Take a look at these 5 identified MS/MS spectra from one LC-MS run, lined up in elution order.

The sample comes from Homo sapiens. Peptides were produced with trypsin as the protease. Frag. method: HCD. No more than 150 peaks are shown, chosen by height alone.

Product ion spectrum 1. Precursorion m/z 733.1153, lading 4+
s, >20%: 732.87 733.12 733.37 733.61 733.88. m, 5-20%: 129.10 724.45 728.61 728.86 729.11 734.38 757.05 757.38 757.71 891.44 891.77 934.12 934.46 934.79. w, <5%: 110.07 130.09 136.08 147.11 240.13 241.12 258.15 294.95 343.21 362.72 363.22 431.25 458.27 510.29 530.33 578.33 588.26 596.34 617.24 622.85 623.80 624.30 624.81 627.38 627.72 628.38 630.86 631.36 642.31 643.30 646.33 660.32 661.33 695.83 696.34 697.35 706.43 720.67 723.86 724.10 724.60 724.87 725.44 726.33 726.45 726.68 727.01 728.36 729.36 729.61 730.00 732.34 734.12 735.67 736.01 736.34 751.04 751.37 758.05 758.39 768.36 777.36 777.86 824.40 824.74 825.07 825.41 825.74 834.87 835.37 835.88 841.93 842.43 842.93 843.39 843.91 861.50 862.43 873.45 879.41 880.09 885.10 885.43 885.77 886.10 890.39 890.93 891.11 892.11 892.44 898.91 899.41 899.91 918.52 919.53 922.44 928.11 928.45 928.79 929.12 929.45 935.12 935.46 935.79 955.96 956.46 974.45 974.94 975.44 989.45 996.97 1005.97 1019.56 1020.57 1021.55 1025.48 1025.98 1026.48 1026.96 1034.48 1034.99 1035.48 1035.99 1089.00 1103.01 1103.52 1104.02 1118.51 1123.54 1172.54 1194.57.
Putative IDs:
- KESLSDSRDLDGSYDQLTGHPPGPTKK picked at isotope +1 | 0.90
Modified residues: none | Matched intensity: 75% | Source protein: A-type potassium channel modulatory protein KCNIP2 (KCNIP2, Q9NS61) | Protein positions: 7-33 | Stretches of unproven order: S3-L4, S5-D6, S7-D11, G12-S13, G23-T25
Fragment ions: 110.07: immonium H, 129.10: y1-H2O, 130.09: y1-NH3, 136.08: immonium Y, 147.11: y1, 240.13: b2-H2O, 241.12: b2-NH3, 258.15: b2, 362.72: y7(2+), 363.22: y7(2+)+i, 431.25: y8(2+), 458.27: b4, 510.29: y10(2+), 530.33: y5, 578.33: int PPGPTK, 623.80: b11(2+), 624.30: b11(2+)+i, 624.81: b11(2+)+2i, 627.38: y6, 628.38: y6+i, 630.86: y12(2+), 631.36: y12(2+)+i, 642.31: b6-H2O, 643.30: b6-NH3, 660.32: b6, 661.33: b6+i, 695.83: b13(2+), 696.34: b13(2+)+i, 706.43: y7-H2O, 724.45: y7, 725.44: y7+i, 726.45: y7+2i, 728.36: prec-H2O(4+), 728.61: prec-NH3(4+), 728.86: prec-NH3(4+)+i, 729.11: prec-NH3(4+)+2i, 729.36: prec-NH3(4+)+3i, 732.87: prec(4+), 733.12: prec(4+)+i, 733.37: prec(4+)+2i, 735.67: b20(3+), 736.01: b20(3+)+i, 736.34: b20(3+)+2i, 757.05: y21(3+), 757.38: y21(3+)+i, 757.71: y21(3+)+2i, 758.05: y21(3+)+3i, 768.36: b14-H2O(2+), 777.36: b14(2+), 777.86: b14(2+)+i, 824.40: y23(3+), 824.74: y23(3+)+i, 834.87: b15(2+), 835.37: b15(2+)+i, 835.88: b15(2+)+2i, 841.93: y16(2+), 842.43: y16(2+)+i, 842.93: y16(2+)+2i, 861.50: y8, 885.43: b25(3+), 885.77: b25(3+)+i, 886.10: b25(3+)+2i, 890.39: b16-NH3(2+), 890.93: y17-NH3(2+), 891.11: y25(3+), 891.44: y25(3+)+i, 891.77: y25(3+)+2i, 892.11: y25(3+)+3i, 898.91: b16(2+), 899.41: b16(2+)+i, 899.91: b16(2+)+2i, 918.52: y9, 919.53: y9+i, 928.11: b26(3+), 928.45: b26(3+)+i, 928.79: b26(3+)+2i, 929.12: b26(3+)+3i, 934.12: y26(3+), 934.46: y26(3+)+i, 934.79: y26(3+)+2i, 935.12: y26(3+)+3i, 996.97: b18-H2O(2+), 1005.97: b18(2+), 1019.56: y10, 1020.57: y10+i, 1025.48: b19-H2O(2+), 1025.98: b19-H2O(2+)+i, 1026.48: b19-H2O(2+)+2i, 1034.48: b19(2+), 1103.01: b20(2+)

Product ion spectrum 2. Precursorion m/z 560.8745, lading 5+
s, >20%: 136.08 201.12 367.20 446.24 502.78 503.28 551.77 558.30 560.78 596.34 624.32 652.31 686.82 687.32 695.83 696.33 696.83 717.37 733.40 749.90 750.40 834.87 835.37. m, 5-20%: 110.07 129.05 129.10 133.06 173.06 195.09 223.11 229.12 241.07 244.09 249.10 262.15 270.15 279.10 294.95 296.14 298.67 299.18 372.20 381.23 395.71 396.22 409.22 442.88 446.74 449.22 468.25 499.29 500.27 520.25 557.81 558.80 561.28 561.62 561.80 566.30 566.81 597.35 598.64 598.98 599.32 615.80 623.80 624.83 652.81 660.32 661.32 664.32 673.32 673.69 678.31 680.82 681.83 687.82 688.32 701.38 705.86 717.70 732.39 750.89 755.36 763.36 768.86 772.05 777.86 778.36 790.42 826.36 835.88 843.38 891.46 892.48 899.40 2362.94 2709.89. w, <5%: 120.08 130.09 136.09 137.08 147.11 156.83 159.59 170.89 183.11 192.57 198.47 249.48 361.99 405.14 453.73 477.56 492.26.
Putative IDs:
- KESLSDSRDLDGSYDQLTGHPPGPTK | 0.99
Modified residues: none | Error: +1.8 ppm | Matched intensity: 66% | Source protein: A-type potassium channel modulatory protein KCNIP2 (KCNIP2, Q9NS61) | Protein positions: 7-32 | Stretches of unproven order: K1-D6, S7-L10, P22-T25
Fragment ions: 110.07: immonium H, 129.10: y1-H2O, 130.09: y1-NH3, 136.08: immonium Y, 137.08: immonium Y+i, 147.11: y1, 173.06: int DG, 183.11: int SL-H2O, 195.09: int GH, 201.12: int SL, 229.12: int DL, 244.09: int DQ, 279.10: int YD, 296.14: int TGH, 298.67: y6(2+), 299.18: y6(2+)+i, 367.20: y7(2+), 395.71: y8(2+), 396.22: y8(2+)+i, 409.22: int LTGH, 446.24: y9(2+), 446.74: y9(2+)+i, 499.29: y5, 502.78: y10(2+), 503.28: y10(2+)+i, 557.81: y11-H2O(2+), 558.30: y11-NH3(2+), 558.80: y11-NH3(2+)+i, 566.30: b10(2+), 566.81: y11(2+), 596.34: y6, 597.35: y6+i, 615.80: y12-NH3(2+), 623.80: b11(2+), 624.32: y12(2+), 624.83: y12(2+)+i, 652.31: b12(2+), 652.81: b12(2+)+i, 660.32: b6, 661.32: b6+i, 686.82: b13-H2O(2+), 695.83: b13(2+), 696.33: b13(2+)+i, 696.83: b13(2+)+2i, 705.86: y13(2+), 733.40: y7, 790.42: y8, 826.36: b15-NH3(2+), 834.87: b15(2+), 835.37: b15(2+)+i, 835.88: b15(2+)+2i, 891.46: y9

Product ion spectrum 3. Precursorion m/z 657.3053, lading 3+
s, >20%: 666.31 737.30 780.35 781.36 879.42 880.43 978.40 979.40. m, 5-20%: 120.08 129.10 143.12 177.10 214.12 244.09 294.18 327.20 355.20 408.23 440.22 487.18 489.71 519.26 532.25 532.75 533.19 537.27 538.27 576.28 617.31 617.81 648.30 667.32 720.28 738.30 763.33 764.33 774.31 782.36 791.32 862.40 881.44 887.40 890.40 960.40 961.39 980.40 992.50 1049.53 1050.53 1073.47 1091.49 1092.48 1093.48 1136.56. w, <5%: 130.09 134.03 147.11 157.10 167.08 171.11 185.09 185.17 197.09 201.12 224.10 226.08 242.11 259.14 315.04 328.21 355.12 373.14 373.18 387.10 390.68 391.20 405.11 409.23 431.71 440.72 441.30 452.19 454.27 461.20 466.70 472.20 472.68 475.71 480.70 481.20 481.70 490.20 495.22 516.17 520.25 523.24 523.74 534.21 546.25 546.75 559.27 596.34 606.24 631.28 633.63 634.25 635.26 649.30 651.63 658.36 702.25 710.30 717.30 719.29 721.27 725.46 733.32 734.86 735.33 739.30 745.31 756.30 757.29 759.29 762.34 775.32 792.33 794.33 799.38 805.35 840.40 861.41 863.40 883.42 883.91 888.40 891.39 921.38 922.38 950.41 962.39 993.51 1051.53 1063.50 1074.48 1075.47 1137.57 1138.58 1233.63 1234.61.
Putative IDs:
- GFKN[+0.9840]EC[+57.0215]PSGIVNEENFK | 0.99
Modified residues: deamidation on N4 and carbamidomethylation on C6 | Error: +2.7 ppm | Matched intensity: 79% | Source protein: A-type potassium channel modulatory protein KCNIP2 (KCNIP2, Q9NS61) | Protein positions: 113-129 | Stretches of unproven order: G1-F2, K3-C6
Fragment ions: 120.08: immonium F, 129.10: y1-H2O, 130.09: y1-NH3, 143.12: int GI-CO, 147.11: y1, 157.10: int PS-CO, 167.08: int PS-H2O, 171.11: int GI, 177.10: a2, 185.09: int PS, 214.12: int VN, 224.10: int PSG-H2O, 226.08: int NE-H2O, 242.11: int PSG, 244.09: int NE, 294.18: y2, 327.20: int IVN, 328.21: int IVN+i, 355.20: int PSGI, 373.14: int NEE, 387.10: int N[+0.9840]EC[+57.0215]-H2O, 390.68: y6(2+), 391.20: y3-NH3, 405.11: int N[+0.9840]EC[+57.0215], 408.23: y3, 409.23: y3+i, 431.71: y7-NH3(2+), 440.22: y7(2+), 440.72: y7(2+)+i, 452.19: b8-H2O(2+), 454.27: int PSGIV, 461.20: b8(2+), 480.70: b9-H2O(2+), 481.20: b9-H2O(2+)+i, 481.70: b9-H2O(2+)+2i, 487.18: int NEEN, 489.71: b9(2+), 490.20: b9(2+)+i, 519.26: y4-H2O, 537.27: y4, 538.27: y4+i, 546.25: b10(2+), 617.31: y11(2+), 648.30: y5-H2O, 649.30: y5-H2O+i, 651.63: prec-NH3(3+), 666.31: y5, 667.32: y5+i, 719.29: b6-H2O, 737.30: b6, 738.30: b6+i, 739.30: b6+2i, 762.34: y6-H2O, 763.33: y6-NH3, 764.33: y6-NH3+i, 780.35: y6, 781.36: y6+i, 782.36: y6+2i, 861.41: y7-H2O, 862.40: y7-NH3, 879.42: y7, 880.43: y7+i, 883.42: y15(2+), 921.38: b8, 922.38: b8+i, 950.41: a9, 960.40: b9-H2O, 978.40: b9, 979.40: b9+i, 980.40: b9+2i, 992.50: y8, 993.51: y8+i, 1049.53: y9, 1050.53: y9+i, 1051.53: y9+2i, 1073.47: b10-H2O, 1074.48: b10-H2O+i, 1075.47: b10-H2O+2i, 1091.49: b10, 1092.48: b10+i, 1093.48: b10+2i, 1136.56: y10, 1137.57: y10+i, 1138.58: y10+2i, 1233.63: y11

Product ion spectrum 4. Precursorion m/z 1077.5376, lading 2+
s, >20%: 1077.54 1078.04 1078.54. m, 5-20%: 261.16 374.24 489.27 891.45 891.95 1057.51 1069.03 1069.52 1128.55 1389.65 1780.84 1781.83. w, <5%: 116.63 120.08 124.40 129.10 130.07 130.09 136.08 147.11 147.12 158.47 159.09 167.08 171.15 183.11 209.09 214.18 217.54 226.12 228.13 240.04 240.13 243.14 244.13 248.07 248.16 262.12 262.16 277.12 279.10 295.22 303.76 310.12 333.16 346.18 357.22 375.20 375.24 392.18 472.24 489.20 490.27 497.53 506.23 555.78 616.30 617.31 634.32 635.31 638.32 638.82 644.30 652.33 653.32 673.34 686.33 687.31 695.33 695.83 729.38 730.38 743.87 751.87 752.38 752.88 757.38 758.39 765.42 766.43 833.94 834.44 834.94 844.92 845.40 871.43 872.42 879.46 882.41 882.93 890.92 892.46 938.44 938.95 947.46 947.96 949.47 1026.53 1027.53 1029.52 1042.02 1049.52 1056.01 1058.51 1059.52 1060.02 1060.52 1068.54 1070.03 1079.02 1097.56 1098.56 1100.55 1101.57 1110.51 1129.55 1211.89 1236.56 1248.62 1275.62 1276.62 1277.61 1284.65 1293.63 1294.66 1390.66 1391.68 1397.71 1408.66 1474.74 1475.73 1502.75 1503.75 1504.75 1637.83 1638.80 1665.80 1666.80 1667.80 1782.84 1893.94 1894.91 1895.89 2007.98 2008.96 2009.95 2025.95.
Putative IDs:
- GTVDDRLNWAFNLYDLNK | 0.99
Modified residues: none | Error: +3.0 ppm | Matched intensity: 92% | Source protein: A-type potassium channel modulatory protein KCNIP2 (KCNIP2, Q9NS61) | Protein positions: 175-192 | Stretches of unproven order: G1-D4
Fragment ions: 120.08: immonium F, 129.10: y1-H2O, 130.09: y1-NH3, 136.08: immonium Y, 147.11: y1, 159.09: immonium W, 228.13: int LN, 240.13: b3-H2O, 243.14: y2-H2O, 244.13: y2-NH3, 261.16: y2, 262.12: int FN, 262.16: y2+i, 279.10: int YD, 333.16: int AFN, 357.22: y3-NH3, 374.24: y3, 375.20: int FNL, 375.24: y3+i, 392.18: int LYD, 472.24: y4-NH3, 489.27: y4, 490.27: y4+i, 506.23: int NLYD, 555.78: b10-H2O(2+), 616.30: a6, 617.31: a6+i, 634.32: y5-H2O, 635.31: y5-NH3, 638.32: b11(2+), 638.82: b11(2+)+i, 644.30: b6, 652.33: y5, 686.33: b12-H2O(2+), 695.33: b12(2+), 695.83: b12(2+)+i, 751.87: b13(2+), 752.38: b13(2+)+i, 752.88: b13(2+)+2i, 757.38: b7, 758.39: b7+i, 765.42: y6, 766.43: y6+i, 833.94: y13(2+), 834.44: y13(2+)+i, 834.94: y13(2+)+2i, 871.43: b8, 879.46: y7, 882.41: b15-NH3(2+), 890.92: b15(2+), 891.45: y14(2+), 891.95: y14(2+)+i, 892.46: y14(2+)+2i, 947.46: b16(2+), 947.96: b16(2+)+i, 1026.53: y8, 1027.53: y8+i, 1029.52: a9, 1057.51: b9, 1058.51: b9+i, 1059.52: b9+2i, 1060.52: b9+3i, 1068.54: prec-H2O(2+), 1069.03: prec-NH3(2+), 1069.52: prec-NH3(2+)+i, 1070.03: prec-NH3(2+)+2i, 1077.54: prec(2+), 1078.04: prec(2+)+i, 1078.54: prec(2+)+2i, 1097.56: y9, 1098.56: y9+i, 1100.55: a10, 1128.55: b10, 1129.55: b10+i, 1275.62: b11, 1276.62: b11+i, 1389.65: b12, 1390.66: b12+i, 1474.74: a13, 1502.75: b13, 1503.75: b13+i, 1504.75: b13+2i, 1665.80: b14, 1666.80: b14+i, 1667.80: b14+2i, 1780.84: b15, 1781.83: b15+i, 1782.84: b15+2i, 1893.94: b16, 2007.98: b17

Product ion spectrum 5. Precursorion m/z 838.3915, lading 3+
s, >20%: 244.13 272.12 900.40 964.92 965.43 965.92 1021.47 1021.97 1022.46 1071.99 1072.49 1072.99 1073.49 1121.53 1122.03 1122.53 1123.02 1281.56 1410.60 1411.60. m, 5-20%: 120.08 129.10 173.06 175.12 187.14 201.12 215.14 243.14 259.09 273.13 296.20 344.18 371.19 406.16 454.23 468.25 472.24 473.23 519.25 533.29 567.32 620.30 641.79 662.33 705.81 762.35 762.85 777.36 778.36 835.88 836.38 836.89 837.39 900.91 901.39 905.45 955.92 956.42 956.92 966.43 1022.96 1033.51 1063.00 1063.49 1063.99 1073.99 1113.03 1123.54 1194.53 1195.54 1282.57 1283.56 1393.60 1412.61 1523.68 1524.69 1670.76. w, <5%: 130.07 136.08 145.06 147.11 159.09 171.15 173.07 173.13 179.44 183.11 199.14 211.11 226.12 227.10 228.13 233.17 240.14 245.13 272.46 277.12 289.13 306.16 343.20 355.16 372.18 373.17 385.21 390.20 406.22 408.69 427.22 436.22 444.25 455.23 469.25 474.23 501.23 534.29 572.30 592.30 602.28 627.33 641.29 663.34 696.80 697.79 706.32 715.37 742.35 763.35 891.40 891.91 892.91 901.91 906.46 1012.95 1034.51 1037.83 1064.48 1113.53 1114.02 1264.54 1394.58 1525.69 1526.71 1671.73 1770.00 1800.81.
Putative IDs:
- DGVVTIEEFIESC[+57.0215]Q[+0.9840]KDENIMR | 0.99
Modified residues: carbamidomethylation on C13 and deamidation on Q14 | Error: +2.6 ppm | Matched intensity: 88% | Source protein: A-type potassium channel modulatory protein KCNIP2 (KCNIP2, Q9NS61) | Protein positions: 241-261 | Stretches of unproven order: D1-G2, C13-Q14, N18-I19
Fragment ions: 120.08: immonium F, 145.06: a2, 171.15: int VV-CO, 173.06: b2, 173.13: int VT-CO, 175.12: y1, 183.11: int VT-H2O, 187.14: int TI-CO, 199.14: int VV, 201.12: int VT, 215.14: int TI, 228.13: int NI, 243.14: int IE, 244.13: a3, 245.13: int IM, 259.09: int EE, 272.12: b3, 273.13: b3+i, 277.12: int EF, 289.13: y2-NH3, 306.16: y2, 343.20: a4, 344.18: int TIE, 371.19: b4, 372.18: int IEE, 373.17: int Q[+0.9840]KD, 390.20: int EFI, 406.16: int EEF, 444.25: a5, 454.23: b5-H2O, 472.24: b5, 519.25: int IEEF, 533.29: y4, 534.29: y4+i, 567.32: b6-H2O, 641.29: y10(2+), 662.33: y5, 663.34: y5+i, 696.80: y11-H2O(2+), 705.81: y11(2+), 762.35: y12(2+), 762.85: y12(2+)+i, 763.35: y12(2+)+2i, 777.36: y6, 778.36: y6+i, 835.88: y13(2+), 836.38: y13(2+)+i, 836.89: y13(2+)+2i, 837.39: y13(2+)+3i, 891.40: y14-H2O(2+), 900.40: y14(2+), 900.91: y14(2+)+i, 905.45: y7, 906.46: y7+i, 955.92: y15-H2O(2+), 956.42: y15-NH3(2+), 956.92: y15-NH3(2+)+i, 964.92: y15(2+), 965.43: y15(2+)+i, 965.92: y15(2+)+2i, 1012.95: y16-NH3(2+), 1021.47: y16(2+), 1021.97: y16(2+)+i, 1022.46: y16(2+)+2i, 1022.96: y16(2+)+3i, 1063.00: y17-H2O(2+), 1063.49: y17-NH3(2+), 1063.99: y17-NH3(2+)+i, 1064.48: y17-NH3(2+)+2i, 1071.99: y17(2+), 1072.49: y17(2+)+i, 1072.99: y17(2+)+2i, 1073.49: y17(2+)+3i, 1121.53: y18(2+), 1122.03: y18(2+)+i, 1122.53: y18(2+)+2i, 1123.02: y18(2+)+3i, 1194.53: y9, 1195.54: y9+i, 1264.54: y10-NH3, 1281.56: y10, 1282.57: y10+i, 1410.60: y11, 1411.60: y11+i, 1412.61: y11+2i, 1523.68: y12, 1524.69: y12+i, 1525.69: y12+2i, 1526.71: y12+3i, 1670.76: y13